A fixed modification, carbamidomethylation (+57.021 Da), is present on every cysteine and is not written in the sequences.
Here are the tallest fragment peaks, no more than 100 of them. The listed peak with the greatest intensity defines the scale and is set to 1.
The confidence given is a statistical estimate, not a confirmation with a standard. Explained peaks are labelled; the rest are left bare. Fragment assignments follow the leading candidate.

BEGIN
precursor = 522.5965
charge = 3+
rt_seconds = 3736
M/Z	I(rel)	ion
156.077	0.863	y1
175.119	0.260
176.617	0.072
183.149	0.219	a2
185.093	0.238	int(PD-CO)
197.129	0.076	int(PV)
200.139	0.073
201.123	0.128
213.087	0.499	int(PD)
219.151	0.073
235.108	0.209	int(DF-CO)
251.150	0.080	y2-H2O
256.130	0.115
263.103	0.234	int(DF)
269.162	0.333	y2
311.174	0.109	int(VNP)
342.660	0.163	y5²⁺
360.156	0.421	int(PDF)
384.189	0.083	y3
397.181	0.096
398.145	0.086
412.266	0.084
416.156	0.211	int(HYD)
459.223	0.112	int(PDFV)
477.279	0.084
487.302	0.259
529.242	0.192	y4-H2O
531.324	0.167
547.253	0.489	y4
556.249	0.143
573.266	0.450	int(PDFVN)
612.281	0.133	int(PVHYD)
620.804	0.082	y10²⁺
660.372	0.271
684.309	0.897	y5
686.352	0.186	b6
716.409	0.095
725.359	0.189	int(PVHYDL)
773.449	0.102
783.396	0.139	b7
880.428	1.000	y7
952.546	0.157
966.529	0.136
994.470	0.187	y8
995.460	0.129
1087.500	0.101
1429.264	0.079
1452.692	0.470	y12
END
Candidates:
1. LPDFVNPVHYDLH (almost certain)
Modified residues: none; Molecular formula: C74H104N18O20; Monoisotopic mass: 1564.7674 Da; Matched intensity: 75%; Cleavages seen: 10 of 12; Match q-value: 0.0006; Observed mass: 1564.768 Da

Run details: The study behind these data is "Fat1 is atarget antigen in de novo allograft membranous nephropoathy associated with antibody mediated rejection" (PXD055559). Origin (species): Homo sapiens. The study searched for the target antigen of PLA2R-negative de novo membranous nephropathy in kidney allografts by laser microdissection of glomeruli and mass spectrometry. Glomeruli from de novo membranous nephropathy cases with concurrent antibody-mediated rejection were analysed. Conditions of this sample: material: kidney allograft glomeruli (laser-microdissected, FFPE). Enzymatic digestion was performed using trypsin. Spectra from Q Exactive.